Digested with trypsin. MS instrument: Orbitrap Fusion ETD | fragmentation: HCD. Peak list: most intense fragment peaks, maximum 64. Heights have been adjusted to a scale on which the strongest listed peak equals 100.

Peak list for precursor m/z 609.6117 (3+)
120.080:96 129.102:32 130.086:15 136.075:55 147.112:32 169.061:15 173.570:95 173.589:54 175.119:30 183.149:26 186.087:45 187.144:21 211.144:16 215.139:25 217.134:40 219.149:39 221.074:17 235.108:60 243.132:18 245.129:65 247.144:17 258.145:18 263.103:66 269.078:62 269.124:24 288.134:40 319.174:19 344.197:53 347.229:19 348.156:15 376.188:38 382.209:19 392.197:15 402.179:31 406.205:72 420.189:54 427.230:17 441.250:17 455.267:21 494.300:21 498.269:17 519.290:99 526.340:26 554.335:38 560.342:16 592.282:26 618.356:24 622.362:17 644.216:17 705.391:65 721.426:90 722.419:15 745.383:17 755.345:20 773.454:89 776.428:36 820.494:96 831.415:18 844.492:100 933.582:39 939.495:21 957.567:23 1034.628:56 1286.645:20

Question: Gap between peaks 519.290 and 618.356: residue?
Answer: The step is 99.066; valine (V) has residue mass 99.068 and matches it.

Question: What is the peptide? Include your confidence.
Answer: C(mmts)FPFFEAYASVLSGSR
Est. probability: 99%

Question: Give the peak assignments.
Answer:
mz,ion
120.080,immonium F
136.075,immonium Y
175.119,y1
245.129,y2-NH3
258.145,int. ASV
269.078,a2
319.174,y3
344.197,y7-H2O^2+
348.156,int. FEA
392.197,int. FPF
406.205,y4
519.290,y5
592.282,int. PFFEA
618.356,y6
705.391,y7
755.345,int. PFFEAY
776.428,y8
939.495,y9
1286.645,y12

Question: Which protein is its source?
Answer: ABPBG7 (Scgb2b7, D3YYY1), residues 24 to 39.